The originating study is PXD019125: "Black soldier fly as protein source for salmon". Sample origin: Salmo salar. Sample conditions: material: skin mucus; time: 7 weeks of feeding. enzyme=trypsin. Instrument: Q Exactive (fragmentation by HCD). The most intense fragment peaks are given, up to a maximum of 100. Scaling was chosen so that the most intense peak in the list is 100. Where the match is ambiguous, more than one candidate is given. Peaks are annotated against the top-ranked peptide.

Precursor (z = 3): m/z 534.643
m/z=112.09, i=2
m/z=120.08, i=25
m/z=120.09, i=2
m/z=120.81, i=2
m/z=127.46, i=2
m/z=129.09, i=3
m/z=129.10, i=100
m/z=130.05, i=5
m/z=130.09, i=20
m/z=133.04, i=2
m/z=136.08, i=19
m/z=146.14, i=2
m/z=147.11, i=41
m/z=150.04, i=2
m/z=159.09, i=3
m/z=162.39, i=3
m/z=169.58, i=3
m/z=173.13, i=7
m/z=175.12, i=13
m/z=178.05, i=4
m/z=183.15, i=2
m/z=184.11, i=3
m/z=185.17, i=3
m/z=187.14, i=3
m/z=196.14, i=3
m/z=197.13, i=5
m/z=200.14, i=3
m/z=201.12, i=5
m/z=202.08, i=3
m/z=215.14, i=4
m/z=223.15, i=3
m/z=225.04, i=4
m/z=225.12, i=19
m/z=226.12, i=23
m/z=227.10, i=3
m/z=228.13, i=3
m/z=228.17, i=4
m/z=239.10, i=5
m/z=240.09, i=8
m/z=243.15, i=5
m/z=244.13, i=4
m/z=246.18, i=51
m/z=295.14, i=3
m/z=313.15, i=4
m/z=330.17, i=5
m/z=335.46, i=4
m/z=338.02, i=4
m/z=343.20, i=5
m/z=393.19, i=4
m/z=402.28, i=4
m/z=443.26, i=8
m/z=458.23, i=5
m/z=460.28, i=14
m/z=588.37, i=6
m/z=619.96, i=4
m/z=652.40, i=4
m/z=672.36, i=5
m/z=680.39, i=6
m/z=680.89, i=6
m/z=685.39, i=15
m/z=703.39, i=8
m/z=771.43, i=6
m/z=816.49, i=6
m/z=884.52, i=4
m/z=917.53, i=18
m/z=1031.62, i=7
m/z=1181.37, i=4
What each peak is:
147.11	y1 +K
246.18	y2 +V
460.28	y4 +VD
588.37	y5 +K
703.39	y6 +D
816.49	y7 +L
917.53	y8 +T
680.39	y12^2
130.05	b1 +(ac)-S
330.17	b3 +LS
685.39	b6 +NKL
343.20	b6^2
129.10	y1-H2O
130.09	y1-NH3
228.17	y2-H2O
225.12	b2-H2O
215.14	a2
443.26	LSNK internal
458.23	DKVD internal
680.89	y12^2+i
Suggested sequence: (ac)-SLSNKLTLDKVDVK - very high
Elemental formula: C70H124N18O24
Monoisotopic mass: 1600.9036 Da
Bond coverage: 10 of 13
Measured neutral mass: 1600.907 Da